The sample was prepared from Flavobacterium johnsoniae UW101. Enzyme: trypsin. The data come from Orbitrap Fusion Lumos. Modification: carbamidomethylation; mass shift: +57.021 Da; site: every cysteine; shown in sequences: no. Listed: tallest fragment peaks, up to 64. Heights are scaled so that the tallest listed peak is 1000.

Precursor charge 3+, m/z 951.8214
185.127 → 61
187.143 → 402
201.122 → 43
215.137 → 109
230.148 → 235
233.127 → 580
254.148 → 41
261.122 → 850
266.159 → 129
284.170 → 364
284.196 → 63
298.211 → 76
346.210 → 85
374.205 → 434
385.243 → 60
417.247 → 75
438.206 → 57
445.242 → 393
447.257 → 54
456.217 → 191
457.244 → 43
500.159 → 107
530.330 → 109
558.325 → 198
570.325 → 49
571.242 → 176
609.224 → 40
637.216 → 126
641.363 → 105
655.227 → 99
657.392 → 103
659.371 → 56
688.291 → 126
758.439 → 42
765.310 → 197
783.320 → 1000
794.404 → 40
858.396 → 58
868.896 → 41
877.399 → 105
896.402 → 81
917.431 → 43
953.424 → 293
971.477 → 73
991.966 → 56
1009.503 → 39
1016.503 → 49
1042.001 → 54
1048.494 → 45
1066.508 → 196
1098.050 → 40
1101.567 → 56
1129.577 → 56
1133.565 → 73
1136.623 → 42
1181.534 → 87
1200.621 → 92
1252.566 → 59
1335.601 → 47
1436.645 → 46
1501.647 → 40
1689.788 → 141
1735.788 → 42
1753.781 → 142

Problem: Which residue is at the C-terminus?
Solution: That is lysine (K).

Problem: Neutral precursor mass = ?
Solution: Taking the proton mass 1.00728 off the m/z and then multiplying by 3 gives 2852.442 Da.

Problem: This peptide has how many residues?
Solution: The peptide has 27 residues.

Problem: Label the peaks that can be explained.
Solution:
783.320 y_7
261.122 int PY
233.127 int PY-CO
374.205 int LPY
187.143 a_2
445.242 int PYIA
284.170 y_2
953.424 y_9
230.148 int TK
558.325 int PYIAL
765.310 y_7-H2O
1066.508 y_10
456.217 y_4
571.242 y_5
1753.781 y_17
1689.788 y_17-CH4SO
266.159 y_2-H2O
637.216 int PDDGDH
215.137 b_2
500.159 int PDDGD
641.363 b_6-H2O
877.399 y_17(2+)
657.392 int PYIALV
1181.534 y_11
896.402 y_8
298.211 int IAL
1133.565 y_22(2+)
284.196 a_3
185.127 int IA
385.243 int ALVT
1252.566 y_12
438.206 y_4-H2O
659.371 b_6
1101.567 y_22-CH4SO(2+)
991.966 y_19(2+)
570.325 b_5-H2O
1335.601 y_13-CH4SO
1436.645 y_14-CH4SO
1048.494 y_10-H2O
201.122 int VT
457.244 b_4-H2O
1735.788 y_17-H2O
254.148 int PGV
1098.050 y_21(2+)

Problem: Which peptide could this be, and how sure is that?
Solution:
#1 TLPYIALVTKPGVTM[Oxidation]ADLGIPDDGDHK	secure

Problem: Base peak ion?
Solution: m/z 783.320 is y_7: the last 7 residues (PDDGDHK), charge 1+.